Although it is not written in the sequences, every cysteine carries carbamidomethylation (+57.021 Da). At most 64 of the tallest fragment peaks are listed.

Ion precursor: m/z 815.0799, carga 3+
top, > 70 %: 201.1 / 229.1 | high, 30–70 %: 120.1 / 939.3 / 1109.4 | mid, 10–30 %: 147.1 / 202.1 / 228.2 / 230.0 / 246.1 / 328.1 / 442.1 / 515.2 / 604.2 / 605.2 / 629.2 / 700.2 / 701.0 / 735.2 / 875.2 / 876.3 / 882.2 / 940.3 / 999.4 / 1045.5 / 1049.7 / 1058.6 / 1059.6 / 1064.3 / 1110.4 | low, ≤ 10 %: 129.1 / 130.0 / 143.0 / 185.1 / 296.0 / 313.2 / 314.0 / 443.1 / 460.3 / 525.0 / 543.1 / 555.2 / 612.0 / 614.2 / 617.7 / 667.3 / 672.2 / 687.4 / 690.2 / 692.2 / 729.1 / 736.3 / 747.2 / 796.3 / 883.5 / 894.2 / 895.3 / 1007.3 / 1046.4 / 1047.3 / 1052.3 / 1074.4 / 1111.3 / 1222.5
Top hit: DIVPSEQTFGFLGLGM(ox)MGSTIVK
Confidence: likely, 80%
Other possibilities: DIVPSEQTFGFLGLGMM(ox)GSTIVK (long shot, 15%)
Protein match: Cytokine-like nuclear factor N-PAC (Ndf, Q8T079)
Protein positions: 310-332
Species: Drosophila melanogaster
Observed mass: 2442.218 Da
Ion assignments for the first candidate: 229.1 b2, 201.1 a2, 939.3 y9, 120.1 F immonium, 1109.4 y11, 604.2 y6, 1058.6 y20(2+), 735.2 y7, 442.1 y4-H2O or y8(2+), 940.3 y9 iso1, 328.1 b3, 1110.4 y11 iso1, 882.2 y8, 999.4 b9-H2O, 147.1 y1, 605.2 y6 iso1, 246.1 y2, 460.3 y4, 736.3 y7 iso1, 1074.4 b10, 1052.3 y10, 612.0 y12(2+), 555.2 y11(2+), 687.4 b13-H2O(2+), 1222.5 y12, 130.0 y1-NH3

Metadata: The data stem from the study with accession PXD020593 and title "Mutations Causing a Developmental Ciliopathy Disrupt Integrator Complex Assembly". The study's record names Drosophila melanogaster and Homo sapiens. Sample details: strain: S2. Proteolytic enzyme: trypsin. The spectra were recorded on Orbitrap Fusion. The fragment scans are low resolution (about ±0.5 m/z).